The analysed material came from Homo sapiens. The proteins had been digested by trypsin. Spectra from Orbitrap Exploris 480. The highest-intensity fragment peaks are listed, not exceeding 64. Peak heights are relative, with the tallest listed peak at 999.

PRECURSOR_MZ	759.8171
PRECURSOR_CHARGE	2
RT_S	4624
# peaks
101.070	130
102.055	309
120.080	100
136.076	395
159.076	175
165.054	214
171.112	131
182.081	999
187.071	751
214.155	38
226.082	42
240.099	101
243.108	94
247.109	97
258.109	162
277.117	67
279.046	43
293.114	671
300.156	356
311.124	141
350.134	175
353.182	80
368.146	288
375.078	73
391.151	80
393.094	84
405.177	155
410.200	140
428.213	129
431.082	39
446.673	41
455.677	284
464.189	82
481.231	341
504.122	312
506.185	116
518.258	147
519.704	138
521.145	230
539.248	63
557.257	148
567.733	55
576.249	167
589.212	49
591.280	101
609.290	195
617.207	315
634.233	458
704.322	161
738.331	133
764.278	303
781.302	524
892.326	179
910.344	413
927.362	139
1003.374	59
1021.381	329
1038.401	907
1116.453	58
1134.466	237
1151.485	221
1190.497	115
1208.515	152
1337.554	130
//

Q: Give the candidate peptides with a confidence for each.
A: QNC[Methylthio]ELFEQLGEY
Confidence: firm
Competing matches: none

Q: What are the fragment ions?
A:
a1+ 101.070
immonium E 102.055
immonium F 120.080
immonium Y 136.076
internal-GE-CO 159.076
internal-LG 171.112
y1+ 182.081
internal-GE 187.071
b2-NH3+ 226.082
internal-EQ-H2O 240.099
b2+ 243.108
internal-EQ 258.109
internal-FE 277.117
internal-C[Methylthio]E 279.046
y2-H2O+ 293.114
internal-LGE 300.156
y2+ 311.124
y3-H2O+ 350.134
y3+ 368.146
b3-NH3+ 375.078
internal-FEQ 405.177
internal-EQLG 428.213
y4+ 481.231
b4-NH3+ 504.122
internal-LFEQ 518.258
b4+ 521.145
y5-H2O+ 591.280
y5+ 609.290
b5-NH3+ 617.207
b5+ 634.233
y6+ 738.331
b6-NH3+ 764.278
b6+ 781.302
b7-H2O+ 892.326
b7+ 910.344
b8-NH3+ 1021.381
b8+ 1038.401
b9-NH3+ 1134.466
b9+ 1151.485
b10-H2O+ 1190.497
b10+ 1208.515
b11+ 1337.554